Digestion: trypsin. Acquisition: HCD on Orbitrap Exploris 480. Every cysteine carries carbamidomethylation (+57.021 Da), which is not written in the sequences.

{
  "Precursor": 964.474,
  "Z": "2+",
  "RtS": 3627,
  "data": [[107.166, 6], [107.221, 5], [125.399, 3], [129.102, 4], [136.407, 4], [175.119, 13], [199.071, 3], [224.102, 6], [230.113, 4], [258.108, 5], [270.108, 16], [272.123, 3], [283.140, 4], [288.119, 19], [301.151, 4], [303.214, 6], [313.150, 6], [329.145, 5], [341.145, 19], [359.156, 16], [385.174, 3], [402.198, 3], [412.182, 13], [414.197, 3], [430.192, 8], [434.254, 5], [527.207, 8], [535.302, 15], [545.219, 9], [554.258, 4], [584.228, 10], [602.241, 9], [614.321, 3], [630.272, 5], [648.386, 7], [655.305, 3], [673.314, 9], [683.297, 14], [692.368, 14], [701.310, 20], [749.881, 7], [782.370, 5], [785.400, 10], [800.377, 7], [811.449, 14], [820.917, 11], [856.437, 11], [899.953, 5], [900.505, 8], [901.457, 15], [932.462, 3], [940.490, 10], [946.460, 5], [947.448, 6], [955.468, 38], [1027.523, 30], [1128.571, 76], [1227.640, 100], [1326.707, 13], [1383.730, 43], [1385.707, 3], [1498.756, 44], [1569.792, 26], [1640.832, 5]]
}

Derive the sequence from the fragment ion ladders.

The neutral mass is 1926.933 Da for the 2+ precursor at m/z 964.474.

y ladder from the C-terminus, baseline water + proton = 19.018:
y1 175.119: +156.101 = R
y2 303.214: +128.095 = K
y3 434.254: +131.040 = M
y4 535.302: +101.048 = T
y5 648.386: +113.084 = L/I
y6 811.449: +163.063 = Y
y7 940.490: +129.041 = E
y8 1027.523: +87.033 = S
y9 1128.571: +101.048 = T
y10 1227.640: +99.069 = V
y11 1326.707: +99.067 = V
y12 1383.730: +57.023 = G
y13 1498.756: +115.026 = D
y14 1569.792: +71.036 = A
y15 1640.832: +71.040 = A
End of the y ladder to MH+: 287.11 = a gap consistent with T + W

The b-ion series, read from the N-terminus, with a start of 1.007 (one proton):
b 288.119: +287.112 = a gap consistent with T + W
b 359.156: +71.037 = A
b 430.192: +71.036 = A
b 545.219: +115.027 = D
b 602.241: +57.022 = G
b 701.310: +99.069 = V
b 800.377: +99.067 = V

So far the sequence reads [gap 287.112]AADGVVTSEYLTMKR, with masses in place of the unread parts. L stands for leucine or isoleucine, which have the same mass.

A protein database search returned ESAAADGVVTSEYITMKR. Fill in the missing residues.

287.112: ESA, 287.112 by calculation
Whole peptide: calculated 1926.936 Da, measured 1926.933.

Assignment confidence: confident, 99%
Marked peaks: 175.12: y1, 303.21: y2, 434.25: y3, 535.30: y4, 648.39: y5, 811.45: y6, 940.49: y7, 1027.52: y8, 1128.57: y9, 1227.64: y10, 614.32: y10++, 1326.71: y11, 1383.73: y12, 692.37: y12++, 1498.76: y13, 749.88: y13++, 1569.79: y14, 785.40: y14++, 1640.83: y15, 820.92: y15++, 856.44: y16++, 899.95: y17++, 288.12: b3, 359.16: b4, 430.19: b5, 545.22: b6, 602.24: b7, 701.31: b8, 800.38: b9, 199.07: b2-H2O, 270.11: b3-H2O, 341.15: b4-H2O, 412.18: b5-H2O, 527.21: b6-H2O, 584.23: b7-H2O, 683.30: b8-H2O, 782.37: b9-H2O, 402.20: a5, 673.31: a8, 955.47: p-H2O++, 230.11: SAA internal, 258.11: AAD internal, 272.12: DGV internal, 301.15: SAAA internal, 329.15: AAAD internal